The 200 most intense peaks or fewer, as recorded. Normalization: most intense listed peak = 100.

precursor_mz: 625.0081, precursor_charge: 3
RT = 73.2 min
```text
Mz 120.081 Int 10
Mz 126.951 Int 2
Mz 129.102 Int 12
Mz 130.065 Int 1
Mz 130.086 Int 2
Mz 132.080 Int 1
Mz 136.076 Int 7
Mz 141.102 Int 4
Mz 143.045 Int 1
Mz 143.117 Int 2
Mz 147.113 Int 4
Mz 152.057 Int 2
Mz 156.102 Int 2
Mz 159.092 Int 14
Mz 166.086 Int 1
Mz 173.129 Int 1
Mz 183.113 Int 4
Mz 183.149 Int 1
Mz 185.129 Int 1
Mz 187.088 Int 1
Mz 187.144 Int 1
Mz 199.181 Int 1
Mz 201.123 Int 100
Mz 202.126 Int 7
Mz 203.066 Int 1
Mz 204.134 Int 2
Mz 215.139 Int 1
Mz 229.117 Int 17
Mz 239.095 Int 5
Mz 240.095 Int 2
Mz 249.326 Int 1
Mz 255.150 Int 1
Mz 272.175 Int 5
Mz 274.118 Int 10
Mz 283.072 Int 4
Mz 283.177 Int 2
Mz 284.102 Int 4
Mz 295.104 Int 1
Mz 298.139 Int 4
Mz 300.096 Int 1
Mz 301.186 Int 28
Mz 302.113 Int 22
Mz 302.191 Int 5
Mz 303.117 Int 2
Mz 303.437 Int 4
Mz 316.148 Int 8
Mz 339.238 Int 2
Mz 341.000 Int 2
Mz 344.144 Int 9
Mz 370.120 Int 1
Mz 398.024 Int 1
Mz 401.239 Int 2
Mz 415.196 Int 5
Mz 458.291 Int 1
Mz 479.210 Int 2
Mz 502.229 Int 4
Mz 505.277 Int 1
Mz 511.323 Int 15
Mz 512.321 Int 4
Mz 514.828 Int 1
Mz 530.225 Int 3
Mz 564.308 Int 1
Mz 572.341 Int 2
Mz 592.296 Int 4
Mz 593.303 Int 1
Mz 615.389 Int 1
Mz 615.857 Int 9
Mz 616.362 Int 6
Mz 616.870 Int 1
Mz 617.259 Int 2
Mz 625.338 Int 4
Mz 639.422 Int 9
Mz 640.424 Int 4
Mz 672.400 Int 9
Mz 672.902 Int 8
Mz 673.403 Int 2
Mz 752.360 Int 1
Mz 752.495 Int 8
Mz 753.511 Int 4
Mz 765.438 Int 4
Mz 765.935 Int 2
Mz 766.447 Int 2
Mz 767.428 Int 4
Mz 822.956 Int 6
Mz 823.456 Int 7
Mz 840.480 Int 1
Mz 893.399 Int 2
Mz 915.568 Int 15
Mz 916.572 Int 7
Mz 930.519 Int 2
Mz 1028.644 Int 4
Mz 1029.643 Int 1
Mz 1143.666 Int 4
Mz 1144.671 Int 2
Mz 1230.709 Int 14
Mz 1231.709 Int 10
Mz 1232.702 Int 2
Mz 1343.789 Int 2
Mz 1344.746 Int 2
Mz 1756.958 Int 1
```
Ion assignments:
147.11  y1
204.13  y2
301.19  y3
511.32  y5
639.42  y6
752.50  y7
915.57  y8
1028.64  y9
514.83  y9++
1143.67  y10
572.34  y10++
1230.71  y11
615.86  y11++
1343.79  y12
672.40  y12++
765.44  y13++
822.96  y14++
229.12  b2
344.14  b3
530.23  b4
129.10  y1-H2O
130.09  y1-NH3
283.18  y3-H2O
201.12  a2
316.15  a3
502.23  a4
203.07  int. SD
274.12  int. DW-CO
302.11  int. DW
339.24  int. LKP
415.20  int. IDW
479.21  int. SDIY
136.08  Imm-Y
159.09  Imm-W
202.13  a2 iso1
302.19  y3 iso1
303.12  int. DW iso1
616.36  y11++ iso1
640.42  y6 iso1
672.90  y12++ iso1
673.40  y12++ iso2
765.94  y13++ iso1
823.46  y14++ iso1
916.57  y8 iso1
1029.64  y9 iso1
1144.67  y10 iso1
1231.71  y11 iso1
1232.70  y11 iso2
Sequence: DIDWLSDIYLKPLPGK
Chance of being right: 0.99
PTMs: none | Calculated monoisotopic mass: 1872.0033 Da | Matched intensity: 78% | Bond coverage: 13 of 15 | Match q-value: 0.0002 | Neutral mass: 1872.002 Da

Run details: Peptides were produced with trypsin as the protease. The fragmentation method was HCD.